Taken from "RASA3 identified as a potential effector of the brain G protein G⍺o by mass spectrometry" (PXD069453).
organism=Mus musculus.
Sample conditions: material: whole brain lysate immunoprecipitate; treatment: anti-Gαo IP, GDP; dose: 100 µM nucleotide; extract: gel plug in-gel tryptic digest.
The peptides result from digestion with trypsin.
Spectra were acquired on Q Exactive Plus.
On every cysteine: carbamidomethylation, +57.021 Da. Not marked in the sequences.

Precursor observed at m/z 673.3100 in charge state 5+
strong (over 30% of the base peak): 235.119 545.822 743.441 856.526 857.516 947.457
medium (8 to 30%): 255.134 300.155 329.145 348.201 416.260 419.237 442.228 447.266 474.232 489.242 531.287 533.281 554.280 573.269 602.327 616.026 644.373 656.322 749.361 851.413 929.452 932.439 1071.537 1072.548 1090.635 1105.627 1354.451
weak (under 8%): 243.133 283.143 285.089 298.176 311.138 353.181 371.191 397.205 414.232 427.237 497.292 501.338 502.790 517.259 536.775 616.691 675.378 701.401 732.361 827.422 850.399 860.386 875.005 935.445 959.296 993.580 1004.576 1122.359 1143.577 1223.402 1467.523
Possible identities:
1) AAADLMTYCDAHACEDPLITPVPTSENPFR | strong
Molecular formula: C144H220N38O49S3
Cleavages seen: 9 of 29
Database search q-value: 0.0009
Protein: Guanine nucleotide-binding protein G(I)/G(S)/G(O) subunit gamma-3 (Gng3, P63216)
Neutral mass: 3361.514 Da
Order not fixed by the main ion series: A1-D4, T7-T20, P21-V22, S25-E26, P28-R30
Ions assigned:
internal TPV	298.18
internal ADL	300.16
b4-H2O	311.14
b4	329.15
internal AADL	371.19
a5	414.23
y3	419.24
b5	442.23
y8 2+	474.23
y4	533.28
b6	573.27
y6	749.36
y7	850.40
y8-H2O	929.45
y8	947.46
y10	1143.58